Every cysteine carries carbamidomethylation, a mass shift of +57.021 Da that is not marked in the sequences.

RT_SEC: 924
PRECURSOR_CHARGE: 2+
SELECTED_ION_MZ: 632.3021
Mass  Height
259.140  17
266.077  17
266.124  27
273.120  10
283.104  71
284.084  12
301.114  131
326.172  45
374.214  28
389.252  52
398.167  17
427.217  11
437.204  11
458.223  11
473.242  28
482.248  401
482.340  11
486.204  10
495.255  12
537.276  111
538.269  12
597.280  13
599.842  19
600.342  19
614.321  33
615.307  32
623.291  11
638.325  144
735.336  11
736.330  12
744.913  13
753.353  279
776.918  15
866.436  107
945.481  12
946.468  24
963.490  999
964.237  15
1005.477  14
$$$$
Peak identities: 273.120 a3; 283.104 b3-18; 284.084 b3-17; 301.114 b3; 326.172 PLD internal; 374.214 y3; 398.167 b4; 427.217 PLDT internal; 473.242 y8-18^2; 482.248 y8^2; 537.276 y4; 623.291 precursor-18^2; 638.325 y5; 735.336 y6-18; 736.330 y6-17; 753.353 y6; 866.436 y7; 945.481 y8-18; 946.468 y8-17; 963.490 y8
Leading candidate: DGQPLDTYQAR
How sure: firm
Next best: n/a
Modifications: none; Formula: C53H82N16O20; Calculated monoisotopic mass: 1262.5891 Da; Matched intensity: 87%; Cleavages seen: 6 of 10; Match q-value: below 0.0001; Source protein: Vitamin B12-dependent ribonucleotide reductase (MXAN_2925, Q1D887); Taxon: Myxococcus xanthus

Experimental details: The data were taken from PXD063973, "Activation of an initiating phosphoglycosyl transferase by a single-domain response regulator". Sampled organism(s): Myxococcus xanthus DK 1622. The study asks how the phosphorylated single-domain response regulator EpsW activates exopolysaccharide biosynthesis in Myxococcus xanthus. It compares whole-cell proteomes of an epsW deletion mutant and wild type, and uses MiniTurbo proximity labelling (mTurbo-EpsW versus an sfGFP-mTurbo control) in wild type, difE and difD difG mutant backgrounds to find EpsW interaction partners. Digestion enzyme: trypsin. The instrument was Orbitrap Exploris 480, and the fragmentation method was HCD.